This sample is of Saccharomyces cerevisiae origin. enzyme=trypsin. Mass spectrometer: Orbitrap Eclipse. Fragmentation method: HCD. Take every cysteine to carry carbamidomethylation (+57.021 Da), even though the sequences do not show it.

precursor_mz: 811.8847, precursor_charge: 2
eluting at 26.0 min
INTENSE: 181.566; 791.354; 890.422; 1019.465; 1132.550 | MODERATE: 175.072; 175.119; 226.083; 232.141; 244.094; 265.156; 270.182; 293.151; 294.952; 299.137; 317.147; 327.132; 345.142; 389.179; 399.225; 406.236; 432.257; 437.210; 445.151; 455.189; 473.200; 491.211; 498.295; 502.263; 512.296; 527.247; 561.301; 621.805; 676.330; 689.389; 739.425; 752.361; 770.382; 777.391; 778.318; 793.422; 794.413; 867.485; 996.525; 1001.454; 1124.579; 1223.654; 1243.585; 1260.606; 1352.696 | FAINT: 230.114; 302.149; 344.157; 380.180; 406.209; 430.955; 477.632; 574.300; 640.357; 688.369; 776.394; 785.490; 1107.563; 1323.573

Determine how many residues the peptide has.
14 amino acid residues.

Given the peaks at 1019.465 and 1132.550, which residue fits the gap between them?
A residue mass of 113.084, that of leucine or isoleucine (L/I), matches the observed gap of 113.085.

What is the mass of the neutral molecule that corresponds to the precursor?
Computed: 1621.755 Da. Method: (m/z − 1.00728) × 2.

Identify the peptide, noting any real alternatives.
SSSTQIEVDDESK(ac)R (99%)

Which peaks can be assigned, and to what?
{"175.07": "b2", "175.12": "y1", "230.11": "TQ internal", "244.09": "b3-H2O", "299.14": "STQ-H2O internal", "317.15": "STQ internal", "345.14": "b4-H2O", "432.26": "y3", "473.20": "b5-H2O", "491.21": "b5", "561.30": "y4", "621.81": "y10-H2O++", "676.33": "y5", "791.35": "y6", "890.42": "y7", "1001.45": "y8-H2O", "1019.47": "y8", "1132.55": "y9", "1243.59": "y10-NH3", "1260.61": "y10"}

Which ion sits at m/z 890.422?
mz=890.422; ion=y7; description=the last 7 residues (VDDESKR), charge 1+

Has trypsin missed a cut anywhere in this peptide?
No missed sites.